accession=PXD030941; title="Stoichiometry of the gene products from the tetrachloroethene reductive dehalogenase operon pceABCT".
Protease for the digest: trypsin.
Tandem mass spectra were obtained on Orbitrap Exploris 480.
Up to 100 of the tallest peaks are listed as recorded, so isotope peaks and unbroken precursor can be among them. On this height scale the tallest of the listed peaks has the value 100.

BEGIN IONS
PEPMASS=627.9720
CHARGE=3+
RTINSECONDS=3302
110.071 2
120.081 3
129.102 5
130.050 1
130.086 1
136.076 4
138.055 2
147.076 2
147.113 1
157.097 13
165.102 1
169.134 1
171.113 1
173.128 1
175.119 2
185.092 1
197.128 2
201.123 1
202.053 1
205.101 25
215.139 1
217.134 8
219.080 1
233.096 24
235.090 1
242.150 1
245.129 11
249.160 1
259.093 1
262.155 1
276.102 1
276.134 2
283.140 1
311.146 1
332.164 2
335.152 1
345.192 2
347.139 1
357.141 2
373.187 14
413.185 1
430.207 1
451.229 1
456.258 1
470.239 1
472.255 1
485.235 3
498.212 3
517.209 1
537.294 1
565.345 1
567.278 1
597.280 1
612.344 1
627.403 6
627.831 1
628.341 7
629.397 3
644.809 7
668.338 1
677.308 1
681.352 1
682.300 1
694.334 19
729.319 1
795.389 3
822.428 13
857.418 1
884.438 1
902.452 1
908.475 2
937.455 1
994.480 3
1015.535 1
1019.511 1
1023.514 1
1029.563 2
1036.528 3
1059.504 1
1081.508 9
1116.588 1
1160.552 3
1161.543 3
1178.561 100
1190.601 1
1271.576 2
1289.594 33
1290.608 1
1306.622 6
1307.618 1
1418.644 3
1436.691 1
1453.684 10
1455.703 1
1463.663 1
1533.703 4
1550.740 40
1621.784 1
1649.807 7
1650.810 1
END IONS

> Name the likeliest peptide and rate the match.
{"TMVPFQPSGDKPVYC[+57.0215]R": 0.99}

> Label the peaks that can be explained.
y1 (175.119), y2 (335.152), y3 (498.212), y4 (597.280), y5 (694.334), y6 (822.428), y7 (937.455), y8 (994.480), y9 (1081.508), y10 (1178.561), y11 (1306.622), y12 (1453.684), y13 (1550.740), y14 (1649.807), b2 (233.096), b3 (332.164), y5-NH3 (677.308), y10-H2O (1160.552), y10-NH3 (1161.543), y11-NH3 (1289.594), y11-H2O^2 (644.809), y13-NH3 (1533.703), a2 (205.101), internal PS-CO (157.097), internal VP-CO (169.134), internal PS (185.092), internal VP (197.128), internal PF-CO (217.134), internal PF (245.129), internal FQ (276.134), internal PSGD (357.141), internal PFQ (373.187), internal PFQP (470.239), internal VPFQ (472.255), internal PSGDK (485.235), imm. F (120.081), imm. Y (136.076), y11-NH3 isotope (1290.608), y11 isotope (1307.618), y14 isotope (1650.810)